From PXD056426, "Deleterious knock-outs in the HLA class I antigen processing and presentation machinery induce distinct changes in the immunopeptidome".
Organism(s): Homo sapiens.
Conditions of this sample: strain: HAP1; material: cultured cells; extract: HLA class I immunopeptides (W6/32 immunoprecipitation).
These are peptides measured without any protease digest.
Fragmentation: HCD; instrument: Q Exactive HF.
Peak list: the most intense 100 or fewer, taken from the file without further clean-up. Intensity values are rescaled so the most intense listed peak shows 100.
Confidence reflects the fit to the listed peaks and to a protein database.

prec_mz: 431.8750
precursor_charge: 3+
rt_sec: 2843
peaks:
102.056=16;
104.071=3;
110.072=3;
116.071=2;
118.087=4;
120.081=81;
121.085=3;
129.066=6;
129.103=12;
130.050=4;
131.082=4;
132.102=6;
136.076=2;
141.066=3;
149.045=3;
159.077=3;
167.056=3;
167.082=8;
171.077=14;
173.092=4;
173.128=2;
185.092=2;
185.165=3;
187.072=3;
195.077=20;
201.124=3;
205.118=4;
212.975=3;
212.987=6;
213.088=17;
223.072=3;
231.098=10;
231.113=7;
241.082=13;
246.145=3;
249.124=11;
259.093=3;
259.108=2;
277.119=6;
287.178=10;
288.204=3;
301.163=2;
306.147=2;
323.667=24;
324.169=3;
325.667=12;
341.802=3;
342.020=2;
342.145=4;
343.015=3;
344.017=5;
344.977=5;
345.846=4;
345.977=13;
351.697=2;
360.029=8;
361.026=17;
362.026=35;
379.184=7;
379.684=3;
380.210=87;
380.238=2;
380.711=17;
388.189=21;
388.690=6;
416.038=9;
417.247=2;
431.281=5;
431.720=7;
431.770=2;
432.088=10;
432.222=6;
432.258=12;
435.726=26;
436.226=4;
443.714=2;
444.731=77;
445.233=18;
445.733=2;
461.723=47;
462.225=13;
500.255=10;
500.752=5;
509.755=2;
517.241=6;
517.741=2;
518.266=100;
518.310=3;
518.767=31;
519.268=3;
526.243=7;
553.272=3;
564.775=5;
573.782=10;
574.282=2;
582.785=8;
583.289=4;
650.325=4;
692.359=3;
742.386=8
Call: EEFEGERERL, confident, 99%
PTMs: none
Chemical formula: C54H84N16O21
Intensity explained: 54%
Source protein: Golgin subfamily A member 3 (GOLGA3, Q08378)
Precursor neutral mass: 1292.603 Da
Order taken from the database: none
Assigned peaks: [(518.266, "y8++"), (380.210, "y6++"), (120.081, "imm. F"), (444.731, "y7++"), (518.767, "y8++ 13C"), (435.726, "y7-H2O++"), (445.233, "y7++ 13C"), (380.711, "y6++ 13C"), (102.056, "a1"), (241.082, "b2-H2O"), (249.124, "int EF-CO"), (573.782, "y9-H2O++"), (287.178, "y4++"), (231.098, "a2"), (582.785, "y9++"), (742.386, "y6-NH3"), (132.102, "y1"), (277.119, "int EF"), (436.226, "y7-H2O++ 13C"), (583.289, "y9++ 13C"), (345.846, "y8+++"), (159.077, "int EG-CO"), (288.204, "y2"), (259.093, "b2"), (519.268, "y8++ 13C2"), (121.085, "imm. F 13C"), (187.072, "int EG"), (259.108, "int EF-H2O"), (509.755, "y8-NH3++"), (417.247, "y3"), (445.733, "y7++ 13C2"), (351.697, "y5++"), (574.282, "y9-H2O++ 13C")]